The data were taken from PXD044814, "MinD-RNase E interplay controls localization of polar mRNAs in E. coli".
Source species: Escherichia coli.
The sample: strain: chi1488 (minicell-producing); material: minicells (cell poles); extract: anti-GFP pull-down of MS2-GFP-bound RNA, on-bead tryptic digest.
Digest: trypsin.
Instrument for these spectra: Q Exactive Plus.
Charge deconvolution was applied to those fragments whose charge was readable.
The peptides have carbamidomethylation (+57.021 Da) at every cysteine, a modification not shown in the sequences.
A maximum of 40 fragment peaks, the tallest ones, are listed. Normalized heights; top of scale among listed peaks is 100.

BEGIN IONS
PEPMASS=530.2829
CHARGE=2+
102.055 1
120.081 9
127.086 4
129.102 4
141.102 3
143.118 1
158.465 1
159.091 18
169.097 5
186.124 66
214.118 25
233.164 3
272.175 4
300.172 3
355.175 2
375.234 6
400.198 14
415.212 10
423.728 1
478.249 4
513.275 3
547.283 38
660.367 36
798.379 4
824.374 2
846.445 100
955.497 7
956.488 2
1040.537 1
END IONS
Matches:
#1 NVWLGDISR: confident, 99%
Molecular formula: C47H74N14O14; Calculated mass: 1058.5509 Da; Precursor error: +0.3 ppm; Explained intensity: 85%; Species: Escherichia coli; Precursor neutral mass: 1058.551 Da; Order not shown by the fragments: N1-V2, G5-D6, I7-R9
Assignments:
* 846.45 = y7
* 186.12 = a2
* 547.28 = y5
* 660.37 = y6
* 214.12 = b2
* 159.09 = W immonium
* 400.20 = b3
* 415.21 = y7-NH3^2
* 375.23 = y3
* 272.18 = int(WL-CO)
* 300.17 = int(WL)
* 423.73 = y7^2